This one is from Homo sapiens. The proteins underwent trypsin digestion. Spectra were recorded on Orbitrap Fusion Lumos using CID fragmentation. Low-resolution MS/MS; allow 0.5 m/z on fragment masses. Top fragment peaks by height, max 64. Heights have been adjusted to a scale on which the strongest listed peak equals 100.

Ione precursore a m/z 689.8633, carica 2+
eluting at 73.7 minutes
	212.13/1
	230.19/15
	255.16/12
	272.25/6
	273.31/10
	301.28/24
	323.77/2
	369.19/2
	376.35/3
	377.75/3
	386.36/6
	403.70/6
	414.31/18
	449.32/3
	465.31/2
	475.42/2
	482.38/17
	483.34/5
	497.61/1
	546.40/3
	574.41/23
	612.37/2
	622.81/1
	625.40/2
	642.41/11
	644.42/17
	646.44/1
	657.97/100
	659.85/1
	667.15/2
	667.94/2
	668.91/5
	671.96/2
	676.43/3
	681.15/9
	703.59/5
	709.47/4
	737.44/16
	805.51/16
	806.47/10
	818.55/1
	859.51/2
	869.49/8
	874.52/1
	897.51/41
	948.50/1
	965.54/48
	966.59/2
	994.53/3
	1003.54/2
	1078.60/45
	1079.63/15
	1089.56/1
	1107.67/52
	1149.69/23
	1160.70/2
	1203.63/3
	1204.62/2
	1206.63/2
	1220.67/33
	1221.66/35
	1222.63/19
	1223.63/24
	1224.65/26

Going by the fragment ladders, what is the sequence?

In neutral form, the 2+ precursor at m/z 689.8633 has a mass of 1377.712 Da.

y ions, from the C-terminus, starting at water plus a proton (19.018):
y2 272.25: +253.23 = tentatively P + R, order unknown
y4 482.38: +210.13 = tentatively L/I + P, order unknown
y5 642.41: +160.03 = C(+57.02)
y6 805.51: +163.10 = Y
y7 965.54: +160.03 = C(+57.02)
y8 1078.60: +113.06 = L/I
From the last y ion to the whole peptide (MH+): 300.12 = A with the terminal +229.16

Beginning at a proton (1.007), read the b ions from the N-terminus:
b1 301.28: +300.27 = A with the terminal +229.16
b2 414.31: +113.03 = L/I
b3 574.41: +160.10 = C(+57.02)
b4 737.44: +163.03 = Y
b5 897.51: +160.07 = C(+57.02)
b6 994.53: +97.02 = P
b7 1107.67: +113.14 = L/I
What is left from the last b ion to MH+ less water: 253.04 = tentatively P + R, order unknown

That gives (+229.16)-ALC(+57.02)YC(+57.02)PL[gap 253.23]; these steps do not settle the rest. L = Leu or Ile.

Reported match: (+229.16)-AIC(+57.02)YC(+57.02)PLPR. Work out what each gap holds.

The gap of 253.23 is PR, calculated 253.154.
Its calculated mass is 1377.710 Da, and the precursor gives 1377.712.

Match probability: 99%
Fragment annotation: y2-NH3 at 255.16, y2 at 272.25, a1 at 273.31, b1 at 301.28, a2 at 386.36, b2 at 414.31, y4-NH3 at 465.31, y4 at 482.38, a3 at 546.40, b3 at 574.41, y5-NH3 at 625.40, y5 at 642.41, prec-H2O++ at 681.15, a4 at 709.47, b4 at 737.44, y6 at 805.51, y6 isotope at 806.47, a5 at 869.49, b5 at 897.51, y7 at 965.54, b6 at 994.53, y8 at 1078.60, y8 isotope at 1079.63, b7 at 1107.67